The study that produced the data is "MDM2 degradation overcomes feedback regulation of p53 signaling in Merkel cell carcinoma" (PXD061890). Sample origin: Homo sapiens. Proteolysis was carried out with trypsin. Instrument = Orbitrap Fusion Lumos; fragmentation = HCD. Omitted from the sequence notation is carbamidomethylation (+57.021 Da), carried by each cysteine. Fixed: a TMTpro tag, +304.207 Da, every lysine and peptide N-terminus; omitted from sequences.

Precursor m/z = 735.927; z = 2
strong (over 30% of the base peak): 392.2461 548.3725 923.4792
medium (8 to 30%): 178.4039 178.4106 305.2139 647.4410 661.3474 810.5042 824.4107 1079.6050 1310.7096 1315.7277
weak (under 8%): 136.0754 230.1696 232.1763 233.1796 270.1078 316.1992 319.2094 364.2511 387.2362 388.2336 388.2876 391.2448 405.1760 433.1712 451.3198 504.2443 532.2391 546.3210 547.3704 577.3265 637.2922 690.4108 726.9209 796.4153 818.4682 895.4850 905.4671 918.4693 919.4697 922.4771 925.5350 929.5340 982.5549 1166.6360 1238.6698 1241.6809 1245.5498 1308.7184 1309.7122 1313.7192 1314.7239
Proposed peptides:
* SPGDYVPK [0.99]
Modified residues: only the fixed ones
Share of listed intensity explained: 73%
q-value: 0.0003
From protein: Prostamide/prostaglandin F synthase (PRXL2B, Q8TBF2)
Position in protein: 166-173
Species: Homo sapiens
Measured neutral mass: 1469.839 Da
Order not fixed by the main ion series: none
Fragment ions:
451.3198: y1 +K
548.3725: y2 +P
647.4410: y3 +V
810.5042: y4 +Y
925.5350: y5 +D
982.5549: y6 +G
1079.6050: y7 +P
392.2461: b1 +S
546.3210: b3 +PG
661.3474: b4 +D
824.4107: b5 +Y
923.4792: b6 +V
905.4671: b6-H2O
364.2511: a1
796.4153: a5
895.4850: a6
726.9209: precursor-H2O^2
270.1078: internal PGD
433.1712: internal PGDY
532.2391: internal PGDYV
136.0754: imm Y
305.2139: intact tag